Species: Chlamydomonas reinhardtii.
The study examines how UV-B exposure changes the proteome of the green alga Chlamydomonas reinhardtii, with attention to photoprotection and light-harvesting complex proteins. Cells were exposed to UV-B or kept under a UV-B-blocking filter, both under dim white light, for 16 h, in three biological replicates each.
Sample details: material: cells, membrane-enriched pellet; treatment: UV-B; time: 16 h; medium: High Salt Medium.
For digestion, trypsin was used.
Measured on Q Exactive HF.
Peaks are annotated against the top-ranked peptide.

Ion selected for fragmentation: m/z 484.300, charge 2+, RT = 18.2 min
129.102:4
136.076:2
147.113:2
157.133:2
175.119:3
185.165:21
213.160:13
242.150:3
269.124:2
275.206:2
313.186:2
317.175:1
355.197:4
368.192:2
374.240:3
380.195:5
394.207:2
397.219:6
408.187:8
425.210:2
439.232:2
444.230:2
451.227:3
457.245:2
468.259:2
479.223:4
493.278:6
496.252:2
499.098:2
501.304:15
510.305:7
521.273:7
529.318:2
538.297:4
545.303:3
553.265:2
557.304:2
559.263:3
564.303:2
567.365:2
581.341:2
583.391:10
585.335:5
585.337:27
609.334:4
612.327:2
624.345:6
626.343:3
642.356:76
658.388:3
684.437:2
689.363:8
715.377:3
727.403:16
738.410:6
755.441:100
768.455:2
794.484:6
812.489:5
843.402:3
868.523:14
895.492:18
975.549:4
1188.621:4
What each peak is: y(1) at 147.11, y(4) at 374.24, y(6) at 585.34, y(7) at 642.36, y(8) at 755.44, y(9) at 868.52, b(2) at 213.16, y(1)-H2O at 129.10, y(8)-NH3 at 738.41, a(2) at 185.17, internal GPN at 269.12, internal PNGV at 368.19, internal PNGVA at 439.23
Best hit: VLLGPNGVAK, 99%
Modifications: none | Chemical formula: C44H78N12O12 | Calculated mass: 966.5862 Da | Share of listed intensity explained: 51% | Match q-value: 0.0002 | Protein: malate dehydrogenase (MDH2, P93106) | Position in protein: 305-314 | Taxon: Chlamydomonas reinhardtii | Order not shown by the fragments: P5-N6, G7-A9